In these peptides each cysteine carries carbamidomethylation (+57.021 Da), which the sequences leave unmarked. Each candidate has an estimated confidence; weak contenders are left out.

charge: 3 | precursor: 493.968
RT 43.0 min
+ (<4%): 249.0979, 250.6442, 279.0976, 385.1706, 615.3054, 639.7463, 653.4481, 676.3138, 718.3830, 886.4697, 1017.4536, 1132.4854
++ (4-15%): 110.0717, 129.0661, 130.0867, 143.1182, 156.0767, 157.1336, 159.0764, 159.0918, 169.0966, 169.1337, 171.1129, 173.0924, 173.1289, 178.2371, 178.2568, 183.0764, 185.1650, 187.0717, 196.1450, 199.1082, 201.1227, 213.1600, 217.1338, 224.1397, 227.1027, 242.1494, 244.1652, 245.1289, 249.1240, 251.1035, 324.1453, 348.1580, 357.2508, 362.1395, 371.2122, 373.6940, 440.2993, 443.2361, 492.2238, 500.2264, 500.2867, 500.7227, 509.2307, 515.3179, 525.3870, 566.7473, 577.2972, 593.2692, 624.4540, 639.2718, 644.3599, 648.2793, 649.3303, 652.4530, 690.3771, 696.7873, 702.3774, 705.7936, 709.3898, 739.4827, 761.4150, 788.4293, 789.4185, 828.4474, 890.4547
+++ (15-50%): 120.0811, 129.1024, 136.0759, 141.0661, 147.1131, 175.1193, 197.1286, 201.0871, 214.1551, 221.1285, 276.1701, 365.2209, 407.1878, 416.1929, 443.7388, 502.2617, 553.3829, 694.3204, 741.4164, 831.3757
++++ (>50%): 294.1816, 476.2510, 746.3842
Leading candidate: RIVAIVSPESAPIK - 0.90
Mods: none | Formula: C67H118N18O19 | Bonds covered: 8 of 13 | Observed mass: 1478.882 Da | Residues the ladder does not order: R1-A4, S10-A11, P12-I13
Identified fragments:
y1 147.1131
y3 357.2508
y5 515.3179
y6 644.3599
y7 741.4164
y7++ 371.2122
y8 828.4474
b4 440.2993
b5 553.3829
b6 652.4530
b7 739.4827
y1-H2O 129.1024
y1-NH3 130.0867
a5 525.3870
a6 624.4540
Probably mixed in: ADYDWHTTAMDR, charge 3, m/z 494.54; its peaks: y1 175.1193, b2 187.0717, y4 492.2238, y5 593.2692, y6 694.3204, y7 831.3757, y8 1017.4536, y9 1132.4854

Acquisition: Sample from Moorella thermoacetica ATCC 39073. Conditions of this sample: strain: ATCC 39073. Protease used: trypsin. Note that the data were acquired on Orbitrap Fusion Lumos with HCD fragmentation.